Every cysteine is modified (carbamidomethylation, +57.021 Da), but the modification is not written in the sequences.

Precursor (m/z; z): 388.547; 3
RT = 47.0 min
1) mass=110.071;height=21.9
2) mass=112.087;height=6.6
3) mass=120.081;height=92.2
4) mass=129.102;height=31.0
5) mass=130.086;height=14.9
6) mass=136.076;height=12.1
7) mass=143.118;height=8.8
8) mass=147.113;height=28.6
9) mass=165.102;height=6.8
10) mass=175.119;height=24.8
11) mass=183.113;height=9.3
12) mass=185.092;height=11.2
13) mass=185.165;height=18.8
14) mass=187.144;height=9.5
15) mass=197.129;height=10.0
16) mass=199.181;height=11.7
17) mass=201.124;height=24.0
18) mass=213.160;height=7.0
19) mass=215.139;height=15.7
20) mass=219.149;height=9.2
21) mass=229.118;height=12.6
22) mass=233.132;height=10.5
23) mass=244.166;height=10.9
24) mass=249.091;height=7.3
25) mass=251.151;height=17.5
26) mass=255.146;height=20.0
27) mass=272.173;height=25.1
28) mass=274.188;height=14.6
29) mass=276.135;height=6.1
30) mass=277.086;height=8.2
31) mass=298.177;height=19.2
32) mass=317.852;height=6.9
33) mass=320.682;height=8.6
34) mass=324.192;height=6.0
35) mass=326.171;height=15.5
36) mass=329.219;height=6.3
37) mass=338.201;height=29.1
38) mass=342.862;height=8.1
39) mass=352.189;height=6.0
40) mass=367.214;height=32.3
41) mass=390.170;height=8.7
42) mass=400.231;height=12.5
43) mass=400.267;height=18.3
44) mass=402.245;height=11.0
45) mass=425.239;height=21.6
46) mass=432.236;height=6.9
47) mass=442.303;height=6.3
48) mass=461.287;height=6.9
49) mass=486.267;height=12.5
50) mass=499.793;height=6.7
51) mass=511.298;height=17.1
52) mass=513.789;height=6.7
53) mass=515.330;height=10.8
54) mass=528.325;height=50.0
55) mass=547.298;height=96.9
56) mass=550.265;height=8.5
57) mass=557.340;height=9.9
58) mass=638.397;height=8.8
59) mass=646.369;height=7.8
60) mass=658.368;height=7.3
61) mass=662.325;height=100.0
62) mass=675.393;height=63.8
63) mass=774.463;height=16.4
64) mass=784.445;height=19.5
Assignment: M(+15.99)EIVFQRPK [0.99]
Modified residues: oxidation on M1; Matched intensity: 42%; From protein: 2-oxoglutarate oxidoreductase (GQ588_09200, A0A857DIN1); Residues whose order the peaks leave open: M1-E2
Interpreted peaks: Imm-R-NH3 (112.087) | Imm-F (120.081) | y1-H2O (129.102) | y1-NH3 (130.086) | y1 (147.113) | y2 (244.166) | a2 (249.091) | b2 (277.086) | b3-CH4SO (326.171) | y5²⁺ (338.201) | precursor-CH4SO³⁺ (367.214) | b3 (390.170) | y3 (400.267) | b4-CH4SO (425.239) | int(FQR) (432.236) | y8-H2O²⁺ (499.793) | y4-NH3 (511.298) | y4 (528.325) | y5-NH3 (658.368) | y5 (675.393) | y6 (774.463)

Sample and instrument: Sample origin: Dehalobacter restrictus. Peptides were produced with trypsin as the protease. The spectra come from Orbitrap Exploris 480, and fragmentation was by HCD.